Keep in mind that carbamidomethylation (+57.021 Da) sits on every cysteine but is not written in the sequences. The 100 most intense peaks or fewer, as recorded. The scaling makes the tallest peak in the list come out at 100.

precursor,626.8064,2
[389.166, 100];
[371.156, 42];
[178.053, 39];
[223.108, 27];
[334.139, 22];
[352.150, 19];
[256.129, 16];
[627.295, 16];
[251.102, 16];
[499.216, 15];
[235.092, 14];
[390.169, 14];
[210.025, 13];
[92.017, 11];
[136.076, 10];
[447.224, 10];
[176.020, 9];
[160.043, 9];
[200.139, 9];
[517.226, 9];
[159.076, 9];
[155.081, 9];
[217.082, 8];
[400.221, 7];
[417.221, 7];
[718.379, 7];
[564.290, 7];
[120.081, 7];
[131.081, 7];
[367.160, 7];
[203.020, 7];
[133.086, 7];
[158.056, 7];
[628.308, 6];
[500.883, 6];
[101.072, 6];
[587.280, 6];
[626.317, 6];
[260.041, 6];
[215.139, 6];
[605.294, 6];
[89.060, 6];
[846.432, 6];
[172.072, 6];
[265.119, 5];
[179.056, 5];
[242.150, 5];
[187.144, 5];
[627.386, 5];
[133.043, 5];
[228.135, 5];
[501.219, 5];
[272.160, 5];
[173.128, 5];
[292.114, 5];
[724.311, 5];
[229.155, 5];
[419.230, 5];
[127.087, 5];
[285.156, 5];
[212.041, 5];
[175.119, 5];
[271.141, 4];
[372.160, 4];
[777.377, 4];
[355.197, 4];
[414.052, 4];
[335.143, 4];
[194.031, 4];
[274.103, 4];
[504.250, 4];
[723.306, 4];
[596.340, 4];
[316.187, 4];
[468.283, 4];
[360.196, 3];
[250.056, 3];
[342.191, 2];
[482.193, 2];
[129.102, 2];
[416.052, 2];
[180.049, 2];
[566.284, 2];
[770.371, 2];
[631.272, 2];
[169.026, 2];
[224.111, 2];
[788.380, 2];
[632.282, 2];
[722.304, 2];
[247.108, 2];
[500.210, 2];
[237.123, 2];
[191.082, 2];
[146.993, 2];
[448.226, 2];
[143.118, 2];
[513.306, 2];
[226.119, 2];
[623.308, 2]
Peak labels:
m/z 235.092: y2
m/z 292.114: y3
m/z 389.166: y4
m/z 517.226: y5
m/z 788.380: y8
m/z 251.102: b2
m/z 352.150: b3
m/z 566.284: b5
m/z 623.308: b6
m/z 217.082: y2-H2O
m/z 274.103: y3-H2O
m/z 371.156: y4-H2O
m/z 499.216: y5-H2O
m/z 770.371: y8-H2O
m/z 334.139: b3-H2O
m/z 447.224: b4-H2O
m/z 605.294: b6-H2O
m/z 718.379: b7-H2O
m/z 846.432: b8-H2O
m/z 223.108: a2
m/z 127.087: internal PG-CO
m/z 131.081: internal TG-CO
m/z 155.081: internal PG
m/z 159.076: internal TG
m/z 187.144: internal TI-CO
m/z 215.139: internal TI
m/z 226.119: internal QP
m/z 237.123: internal YT-CO
m/z 242.150: internal LQ
m/z 247.108: internal YT-H2O
m/z 256.129: internal PGT
m/z 265.119: internal YT
m/z 272.160: internal ITG
m/z 316.187: internal TIT
m/z 400.221: internal TGLQ
m/z 101.072: imm Q
m/z 136.076: imm Y
m/z 224.111: a2 13C
m/z 335.143: b3-H2O 13C
m/z 372.160: y4-H2O 13C
m/z 390.169: y4 13C
m/z 448.226: b4-H2O 13C
Proposed peptide: SYTITGLQPGTD [secure]
Modified residues: none | Error: -0.0 ppm | Explained intensity: 58% | Bonds covered: 9 of 11 | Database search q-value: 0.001 | Protein match: Fibronectin (FN1, P02751) | Protein positions: 1958-1969 | Taxon: Homo sapiens | Residues whose order the peaks leave open: S1-Y2, T11-D12

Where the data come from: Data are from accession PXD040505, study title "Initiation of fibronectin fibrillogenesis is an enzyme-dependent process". The biological material was derived from Homo sapiens. Protease for the digest: trypsin. The spectra were recorded with HCD fragmentation.